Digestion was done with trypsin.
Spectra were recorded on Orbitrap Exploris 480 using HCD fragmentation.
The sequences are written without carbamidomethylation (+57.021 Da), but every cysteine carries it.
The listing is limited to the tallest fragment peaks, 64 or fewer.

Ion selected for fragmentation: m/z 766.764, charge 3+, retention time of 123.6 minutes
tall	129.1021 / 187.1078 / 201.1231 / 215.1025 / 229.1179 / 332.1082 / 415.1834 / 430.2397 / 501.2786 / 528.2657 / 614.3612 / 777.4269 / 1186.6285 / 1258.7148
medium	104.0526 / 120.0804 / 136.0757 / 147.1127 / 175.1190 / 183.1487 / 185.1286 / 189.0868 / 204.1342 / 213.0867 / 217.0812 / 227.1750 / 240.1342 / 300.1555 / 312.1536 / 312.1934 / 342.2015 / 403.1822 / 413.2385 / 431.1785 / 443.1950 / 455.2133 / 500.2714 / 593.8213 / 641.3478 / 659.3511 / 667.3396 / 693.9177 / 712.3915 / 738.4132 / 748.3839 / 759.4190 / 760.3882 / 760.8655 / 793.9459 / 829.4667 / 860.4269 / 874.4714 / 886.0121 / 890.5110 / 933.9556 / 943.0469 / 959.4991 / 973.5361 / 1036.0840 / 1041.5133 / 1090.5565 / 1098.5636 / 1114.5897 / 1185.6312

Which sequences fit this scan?
#1 DLADLLAAEKPGTLLYLAGTPR: 90%
#2 DLADLIAAEKPGTLLYLAGTPR: 5%
I/L variants: identical fragment masses.

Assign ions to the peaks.
136.08  immonium Y
175.12  y1
185.13  int LA
201.12  a2
227.18  int LL
229.12  b2
300.16  b3
342.20  int DLL
413.24  int LADL
415.18  b4
430.24  y4
500.27  a5
501.28  y5
528.27  b5
614.36  y6
641.35  b6
693.92  y13^2+
712.39  b7
759.42  y7-H2O
777.43  y7
793.95  y15^2+
829.47  y16^2+
886.01  y17^2+
890.51  y8
1258.71  y12

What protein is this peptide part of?
Uroporphyrinogen-III synthase (RL4496, Q1MAQ6, Rhizobium johnstonii), residues 106 to 127; number of other genes with the same peptide: 1.

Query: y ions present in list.
y1, y4, y5, y6, y7, y8, y12, y13, y15, y16 and y17.